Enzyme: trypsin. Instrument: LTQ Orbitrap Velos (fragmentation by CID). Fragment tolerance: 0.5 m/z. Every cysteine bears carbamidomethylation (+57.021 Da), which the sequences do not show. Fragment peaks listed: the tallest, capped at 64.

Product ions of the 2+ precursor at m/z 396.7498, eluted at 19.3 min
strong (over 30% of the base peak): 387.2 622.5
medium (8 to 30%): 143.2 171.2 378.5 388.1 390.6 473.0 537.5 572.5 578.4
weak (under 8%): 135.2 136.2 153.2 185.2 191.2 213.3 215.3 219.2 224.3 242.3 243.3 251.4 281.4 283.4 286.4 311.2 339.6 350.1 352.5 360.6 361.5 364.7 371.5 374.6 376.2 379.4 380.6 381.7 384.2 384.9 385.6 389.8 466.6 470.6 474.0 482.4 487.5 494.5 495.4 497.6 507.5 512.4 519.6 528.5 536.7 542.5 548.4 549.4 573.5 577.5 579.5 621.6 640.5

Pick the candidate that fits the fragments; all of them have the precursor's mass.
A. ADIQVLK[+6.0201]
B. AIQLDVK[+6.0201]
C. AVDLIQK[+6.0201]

Result: C, AVDLIQK[+6.0201]. Matching the b and y ions to the spectrum gives 3 for A, 4 for B and 10 for C.

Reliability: 95%
Peak identities:
- 507.5: y4
- 622.5: y5
- 171.2: b2
- 512.4: b5
- 640.5: b6
- 135.2: y1-H2O
- 494.5: b5-H2O
- 143.2: a2